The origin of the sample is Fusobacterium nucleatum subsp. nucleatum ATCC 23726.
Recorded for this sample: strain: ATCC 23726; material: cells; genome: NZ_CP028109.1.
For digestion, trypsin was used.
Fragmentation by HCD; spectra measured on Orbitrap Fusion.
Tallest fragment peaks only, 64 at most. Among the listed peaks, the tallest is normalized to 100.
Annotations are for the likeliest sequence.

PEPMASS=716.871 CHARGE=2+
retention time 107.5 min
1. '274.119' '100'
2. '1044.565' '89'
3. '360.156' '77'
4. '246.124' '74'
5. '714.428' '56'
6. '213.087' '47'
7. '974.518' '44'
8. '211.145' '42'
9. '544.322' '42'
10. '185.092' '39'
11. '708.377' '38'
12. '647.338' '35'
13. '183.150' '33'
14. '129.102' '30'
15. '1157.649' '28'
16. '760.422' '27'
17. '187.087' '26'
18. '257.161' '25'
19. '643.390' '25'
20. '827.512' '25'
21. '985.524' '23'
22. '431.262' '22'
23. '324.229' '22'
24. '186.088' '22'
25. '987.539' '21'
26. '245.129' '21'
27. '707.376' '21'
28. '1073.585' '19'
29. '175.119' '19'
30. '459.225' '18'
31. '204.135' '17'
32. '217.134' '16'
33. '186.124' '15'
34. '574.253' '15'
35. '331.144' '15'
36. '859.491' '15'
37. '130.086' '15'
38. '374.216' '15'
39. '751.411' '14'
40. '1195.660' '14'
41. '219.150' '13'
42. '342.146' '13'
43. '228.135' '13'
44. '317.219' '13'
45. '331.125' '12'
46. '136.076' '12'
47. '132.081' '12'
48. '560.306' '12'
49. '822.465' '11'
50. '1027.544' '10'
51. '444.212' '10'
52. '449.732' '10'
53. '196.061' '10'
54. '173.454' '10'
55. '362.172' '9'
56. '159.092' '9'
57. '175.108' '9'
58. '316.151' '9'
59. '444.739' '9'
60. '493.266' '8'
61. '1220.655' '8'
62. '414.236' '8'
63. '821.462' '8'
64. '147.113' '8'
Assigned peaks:
y1 147.113
y2 204.135
y3 317.219
y4 431.262
y5 560.306
y6 647.338
y7 760.422
y8 859.491
y9 974.518
y10 1073.585
y11 1220.655
b2 213.087
b3 360.156
b4 459.225
b5 574.253
y1-H2O 129.102
y1-NH3 130.086
y2-H2O 186.124
y4-NH3 414.236
b3-H2O 342.146
a2 185.092
int(SEN) 331.125
int(FVD) 362.172
int(LSEN) 444.212
Possible identities: {"DPFVDVLSENLGK": "near certain, 99%"}
Modified residues: none | Monoisotopic mass: 1431.7246 Da | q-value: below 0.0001 | Protein: Uncharacterized protein (HMPREF0397_1321, D5RDN6) | Location: 282-294 | Measured neutral mass: 1431.727 Da | Order taken from the database: D1-P2
Likely co-fragmented peptide: SWIGC(cam)IAVGIAQR [z=2] - y1 175.119, b2 274.119, y3 374.216, y5 544.322, y6 643.390, y7 714.428, y8 827.512, y9 987.539, y10 1044.565, y11 1157.649